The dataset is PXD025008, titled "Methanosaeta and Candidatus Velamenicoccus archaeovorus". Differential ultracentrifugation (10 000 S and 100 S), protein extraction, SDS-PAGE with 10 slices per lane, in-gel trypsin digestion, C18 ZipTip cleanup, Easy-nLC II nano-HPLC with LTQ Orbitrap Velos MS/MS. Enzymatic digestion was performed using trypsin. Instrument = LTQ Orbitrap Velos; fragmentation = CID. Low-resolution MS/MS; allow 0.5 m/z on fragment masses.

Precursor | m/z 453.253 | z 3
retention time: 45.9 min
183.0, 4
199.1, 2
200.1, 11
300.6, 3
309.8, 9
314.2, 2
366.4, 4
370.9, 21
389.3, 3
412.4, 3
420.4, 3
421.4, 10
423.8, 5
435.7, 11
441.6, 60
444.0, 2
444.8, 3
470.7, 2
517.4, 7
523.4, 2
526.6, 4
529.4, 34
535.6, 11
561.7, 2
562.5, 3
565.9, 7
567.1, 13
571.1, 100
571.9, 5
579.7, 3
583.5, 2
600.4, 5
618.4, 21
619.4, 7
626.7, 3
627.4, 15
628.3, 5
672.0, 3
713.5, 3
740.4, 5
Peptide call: AQAENLLTQTLR
Certainty: 0.90
Lower-ranked matches: -
Mods: none | Monoisotopic mass: 1356.7361 Da | Bond coverage: 5 of 11 | Residues the ladder does not order: A1-Q2, A3-L6, T10-R12
Marked peaks: 200.1 b2; 309.8 y5 2+; 314.2 b6 2+; 366.4 y6 2+; 370.9 b7 2+; 389.3 y3; 421.4 b8 2+; 517.4 y4; 535.6 y9-H2O 2+ or b10 2+; 571.1 y10-H2O 2+; 600.4 y5-H2O; 618.4 y5; 619.4 y5 isotope; 627.4 b6; 628.3 b6 isotope; 740.4 b7